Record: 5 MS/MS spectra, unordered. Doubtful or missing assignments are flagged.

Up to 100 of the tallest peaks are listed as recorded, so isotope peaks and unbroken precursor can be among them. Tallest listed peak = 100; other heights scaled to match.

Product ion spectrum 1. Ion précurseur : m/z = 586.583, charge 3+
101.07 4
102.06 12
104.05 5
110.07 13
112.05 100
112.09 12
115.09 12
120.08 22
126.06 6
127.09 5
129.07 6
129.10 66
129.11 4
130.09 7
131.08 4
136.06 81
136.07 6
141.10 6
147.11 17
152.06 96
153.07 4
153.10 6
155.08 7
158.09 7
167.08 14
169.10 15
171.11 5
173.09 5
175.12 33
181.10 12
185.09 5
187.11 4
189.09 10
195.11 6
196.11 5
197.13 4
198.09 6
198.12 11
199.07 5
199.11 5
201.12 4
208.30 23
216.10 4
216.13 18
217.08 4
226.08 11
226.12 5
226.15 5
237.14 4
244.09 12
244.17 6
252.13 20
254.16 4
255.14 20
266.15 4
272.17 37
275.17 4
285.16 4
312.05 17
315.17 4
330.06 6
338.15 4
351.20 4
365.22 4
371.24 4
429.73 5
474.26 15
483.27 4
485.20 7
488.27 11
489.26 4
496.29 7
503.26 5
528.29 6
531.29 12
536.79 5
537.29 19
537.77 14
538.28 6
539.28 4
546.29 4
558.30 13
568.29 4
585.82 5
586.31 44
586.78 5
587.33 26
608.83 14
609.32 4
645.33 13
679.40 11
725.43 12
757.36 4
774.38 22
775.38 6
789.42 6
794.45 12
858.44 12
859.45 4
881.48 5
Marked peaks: 175.12 = y1 +R; 272.17 = y2 +P; 187.11 = y3²⁺ +T; 474.26 = y4 +T; 531.29 = y5 +G; 266.15 = y5²⁺; 645.33 = y6 +N; 774.38 = y7 +E; 217.08 = b2 +SE; 158.09 = y1-NH3; 255.14 = y2-NH3; 757.36 = y7-NH3; 199.07 = b2-H2O; 485.20 = b5-H3PO4; 189.09 = a2; 101.07 = Imm-Q; 102.06 = Imm-E; 112.09 = Imm-R-NH3; 129.11 = Imm-R; 775.38 = y7 isotope
Possible sequences:
#1 SES(+79.97)QASNSIENGTTPR | 35%
#2 SESQAS(+79.97)NSIENGTTPR | 25%
#3 SESQASNS(+79.97)IENGTTPR | 20%
#4 S(+79.97)ESQASNSIENGTTPR | 15%
The site of the modification is ambiguous.
Protein's organism: Neurospora crassa

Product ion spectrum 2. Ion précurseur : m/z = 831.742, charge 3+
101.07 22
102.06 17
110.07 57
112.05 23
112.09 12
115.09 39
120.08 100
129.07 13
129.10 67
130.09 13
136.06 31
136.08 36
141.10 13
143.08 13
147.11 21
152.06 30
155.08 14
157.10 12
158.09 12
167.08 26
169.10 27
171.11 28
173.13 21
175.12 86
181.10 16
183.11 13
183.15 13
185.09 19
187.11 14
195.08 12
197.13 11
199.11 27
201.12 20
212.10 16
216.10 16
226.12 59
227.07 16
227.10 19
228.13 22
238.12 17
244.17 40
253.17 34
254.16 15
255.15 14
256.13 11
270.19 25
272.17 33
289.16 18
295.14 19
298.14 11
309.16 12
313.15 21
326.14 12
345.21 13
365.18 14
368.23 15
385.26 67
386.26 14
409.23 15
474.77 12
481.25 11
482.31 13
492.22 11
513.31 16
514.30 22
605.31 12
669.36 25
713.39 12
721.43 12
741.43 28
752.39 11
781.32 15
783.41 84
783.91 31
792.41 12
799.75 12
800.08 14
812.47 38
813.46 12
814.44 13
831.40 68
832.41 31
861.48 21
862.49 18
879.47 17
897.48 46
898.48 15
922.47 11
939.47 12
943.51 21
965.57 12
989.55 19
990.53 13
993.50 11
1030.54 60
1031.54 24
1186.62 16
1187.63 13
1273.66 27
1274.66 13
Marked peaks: 175.12 = y1 +R; 385.26 = y3 +PL; 514.30 = y4 +E; 741.43 = y6 +NL; 812.47 = y7 +A; 943.51 = y8 +M; 1030.54 = y9 +S; 1186.62 = y11 +GV; 1273.66 = y12 +S; 270.19 = b2 +LR; 713.39 = b7; 814.44 = b8 +T; 158.09 = y1-NH3; 368.23 = y3-NH3; 253.17 = b2-NH3; 897.48 = b9-H3PO4; 295.14 = internal-PQS-H2O; 313.15 = internal-PQS; 101.07 = Imm-Q; 102.06 = Imm-E; 112.09 = Imm-R-NH3; 386.26 = y3 isotope; 1031.54 = y9 isotope; 1187.63 = y11 isotope; 1274.66 = y12 isotope
Possible sequences:
#1 LRPTSGTTT(+79.97)PQSGVSMANLEPLR | 95%
Calculated monoisotopic mass: 2492.2094 Da
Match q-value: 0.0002
Protein's organism: Neurospora crassa

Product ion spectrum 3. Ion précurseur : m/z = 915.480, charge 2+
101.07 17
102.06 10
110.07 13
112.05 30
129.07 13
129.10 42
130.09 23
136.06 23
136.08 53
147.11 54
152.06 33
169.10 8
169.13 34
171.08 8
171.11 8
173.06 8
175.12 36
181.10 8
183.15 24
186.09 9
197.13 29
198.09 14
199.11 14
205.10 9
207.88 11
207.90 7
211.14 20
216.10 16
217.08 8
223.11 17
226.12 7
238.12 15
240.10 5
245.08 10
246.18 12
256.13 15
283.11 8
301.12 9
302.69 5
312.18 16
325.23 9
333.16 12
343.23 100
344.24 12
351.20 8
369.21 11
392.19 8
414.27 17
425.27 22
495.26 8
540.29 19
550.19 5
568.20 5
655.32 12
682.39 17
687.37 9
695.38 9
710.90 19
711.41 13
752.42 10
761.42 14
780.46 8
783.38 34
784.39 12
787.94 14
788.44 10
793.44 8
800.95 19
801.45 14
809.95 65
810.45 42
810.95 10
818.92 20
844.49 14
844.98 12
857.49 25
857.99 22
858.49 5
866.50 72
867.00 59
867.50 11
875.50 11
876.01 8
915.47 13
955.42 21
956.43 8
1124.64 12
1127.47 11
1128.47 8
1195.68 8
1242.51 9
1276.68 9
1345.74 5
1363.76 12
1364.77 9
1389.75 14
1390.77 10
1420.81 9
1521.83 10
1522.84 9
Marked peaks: 147.11 = y1 +K; 246.18 = y2 +V; 343.23 = y3 +P; 414.27 = y4 +A; 211.14 = b2 +IP; 369.21 = b4 +TG; 129.10 = y1-H2O; 130.09 = y1-NH3; 325.23 = y3-H2O; 780.46 = y8-H2O; 1124.64 = y11-H3PO4; 1195.68 = y12-H3PO4; 1363.76 = y14-H3PO4; 682.39 = y14-H3PO4²⁺; 710.90 = y15-H3PO4²⁺; 1521.83 = y16-H3PO4; 761.42 = y16-H3PO4²⁺; 809.95 = y17-H3PO4²⁺; 351.20 = b4-H2O; 1389.75 = b15-H3PO4; 695.38 = b15-H3PO4²⁺; 793.44 = b17-H3PO4²⁺; 183.15 = a2; 866.50 = parent-H3PO4²⁺; 915.47 = parent²⁺; 226.12 = internal-GPA; 238.12 = internal-PTG-H2O; 256.13 = internal-PTG; 495.26 = internal-PTGPAA; 344.24 = y3 isotope; 711.41 = y15-H3PO4²⁺ isotope; 810.45 = y17-H3PO4²⁺ isotope; 810.95 = y17-H3PO4²⁺ 2nd isotope; 867.00 = parent-H3PO4²⁺ isotope; 867.50 = parent-H3PO4²⁺ 2nd isotope; 1364.77 = y14-H3PO4 isotope; 1522.84 = y16-H3PO4 isotope
Possible sequences:
#1 IPTGPAATS(+79.97)RPVSTAPVK | 40%
#2 IPTGPAAT(+79.97)SRPVSTAPVK | 30%
#3 IPTGPAATSRPVS(+79.97)TAPVK | 25%
The site of the modification is ambiguous.
Protein's organism: Neurospora crassa

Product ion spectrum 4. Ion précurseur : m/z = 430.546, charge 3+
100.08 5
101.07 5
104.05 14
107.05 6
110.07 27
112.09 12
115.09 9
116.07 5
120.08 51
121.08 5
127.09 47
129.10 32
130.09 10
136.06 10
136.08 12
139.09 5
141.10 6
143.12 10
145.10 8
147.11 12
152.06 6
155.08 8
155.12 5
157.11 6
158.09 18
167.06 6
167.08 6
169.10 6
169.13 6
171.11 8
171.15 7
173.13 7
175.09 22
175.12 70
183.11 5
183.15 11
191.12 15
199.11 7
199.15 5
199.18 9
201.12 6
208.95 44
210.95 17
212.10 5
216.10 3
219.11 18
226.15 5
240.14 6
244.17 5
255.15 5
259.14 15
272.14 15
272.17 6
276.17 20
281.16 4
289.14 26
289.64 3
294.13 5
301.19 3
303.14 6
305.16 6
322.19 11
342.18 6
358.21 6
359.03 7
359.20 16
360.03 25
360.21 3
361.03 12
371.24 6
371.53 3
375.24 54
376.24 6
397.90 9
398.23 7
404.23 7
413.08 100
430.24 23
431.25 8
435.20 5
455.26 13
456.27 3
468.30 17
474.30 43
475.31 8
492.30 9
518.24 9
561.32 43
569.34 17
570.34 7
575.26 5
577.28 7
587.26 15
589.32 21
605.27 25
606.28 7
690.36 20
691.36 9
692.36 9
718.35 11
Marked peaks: 175.12 = y1 +R; 276.17 = y2 +T; 375.24 = y3 +V; 474.30 = y4 +V; 272.14 = b2 +RD; 435.20 = b3 +Y; 157.11 = y1-H2O; 158.09 = y1-NH3; 259.14 = y2-NH3; 358.21 = y3-NH3; 518.24 = b4-H3PO4; 605.27 = b5-H3PO4; 303.14 = b5-H3PO4²⁺; 718.35 = b6-H3PO4; 112.09 = Imm-R-NH3; 136.08 = Imm-Y; 376.24 = y3 isotope; 475.31 = y4 isotope; 606.28 = b5-H3PO4 isotope
Possible sequences:
#1 RDYT(+79.97)SLVVTR | 55%
#2 RDYTS(+79.97)LVVTR | 40%
The site of the modification is ambiguous.
Protein's organism: Neurospora crassa

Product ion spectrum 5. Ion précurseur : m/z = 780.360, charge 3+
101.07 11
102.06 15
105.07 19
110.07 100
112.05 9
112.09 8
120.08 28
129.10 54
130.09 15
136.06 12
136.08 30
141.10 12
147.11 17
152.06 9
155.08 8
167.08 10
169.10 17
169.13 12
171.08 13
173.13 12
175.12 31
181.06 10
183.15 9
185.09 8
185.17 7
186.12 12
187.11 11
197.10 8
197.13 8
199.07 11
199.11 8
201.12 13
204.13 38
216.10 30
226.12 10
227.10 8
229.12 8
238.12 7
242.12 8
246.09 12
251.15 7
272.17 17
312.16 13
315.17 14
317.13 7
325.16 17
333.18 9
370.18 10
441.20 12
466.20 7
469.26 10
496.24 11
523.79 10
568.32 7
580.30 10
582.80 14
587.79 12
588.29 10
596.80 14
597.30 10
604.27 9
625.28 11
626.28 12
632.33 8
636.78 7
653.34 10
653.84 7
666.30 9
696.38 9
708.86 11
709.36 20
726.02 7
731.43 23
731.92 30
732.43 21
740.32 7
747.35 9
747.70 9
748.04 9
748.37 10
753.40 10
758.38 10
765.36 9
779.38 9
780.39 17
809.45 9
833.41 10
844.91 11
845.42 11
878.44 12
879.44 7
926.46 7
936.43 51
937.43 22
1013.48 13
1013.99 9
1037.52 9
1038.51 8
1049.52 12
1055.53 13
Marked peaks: 147.11 = y1 +K; 204.13 = y2 +G; 333.18 = y3 +E; 496.24 = y4 +Y; 625.28 = y5 +E; 740.32 = y6 +D; 936.43 = y8 +PV; 1049.52 = y9 +L; 666.30 = b6; 129.10 = y1-H2O; 130.09 = y1-NH3; 186.12 = y2-H2O; 187.11 = y2-NH3; 315.17 = y3-H2O; 370.18 = b4-H3PO4; 469.26 = b5-H3PO4; 568.32 = b6-H3PO4; 696.38 = b7-H3PO4; 753.40 = b8-H3PO4; 1055.53 = b11-H3PO4; 596.80 = b12-H3PO4²⁺; 636.78 = b12-H2O²⁺; 653.34 = b13-H3PO4²⁺; 747.70 = parent-H3PO4³⁺; 312.16 = internal-PVD; 441.20 = internal-PVDE; 604.27 = internal-PVDEY; 101.07 = Imm-Q; 102.06 = Imm-E; 110.07 = Imm-H; 112.09 = Imm-R-NH3; 136.08 = Imm-Y; 597.30 = b12-H3PO4²⁺ isotope; 653.84 = b13-H3PO4²⁺ isotope; 748.04 = parent-H3PO4³⁺ isotope; 748.37 = parent-H3PO4³⁺ 2nd isotope; 937.43 = y8 isotope
Possible sequences:
#1 RSGS(+79.97)VVQGNTSHLPVDEYEGK | 65%
#2 RS(+79.97)GSVVQGNTSHLPVDEYEGK | 30%
The site of the modification is ambiguous.
Protein's organism: Neurospora crassa

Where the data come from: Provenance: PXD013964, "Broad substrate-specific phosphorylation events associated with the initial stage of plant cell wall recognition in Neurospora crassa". Sample source (organism): Neurospora crassa. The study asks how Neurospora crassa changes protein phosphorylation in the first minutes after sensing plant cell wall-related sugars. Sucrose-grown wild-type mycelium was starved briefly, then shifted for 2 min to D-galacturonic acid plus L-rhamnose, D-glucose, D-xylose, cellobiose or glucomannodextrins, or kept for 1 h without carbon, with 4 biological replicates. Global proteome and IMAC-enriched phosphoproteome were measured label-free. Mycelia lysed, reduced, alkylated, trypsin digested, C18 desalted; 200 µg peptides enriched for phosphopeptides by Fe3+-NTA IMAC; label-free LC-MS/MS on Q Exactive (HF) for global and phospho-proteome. The digest was prepared with trypsin.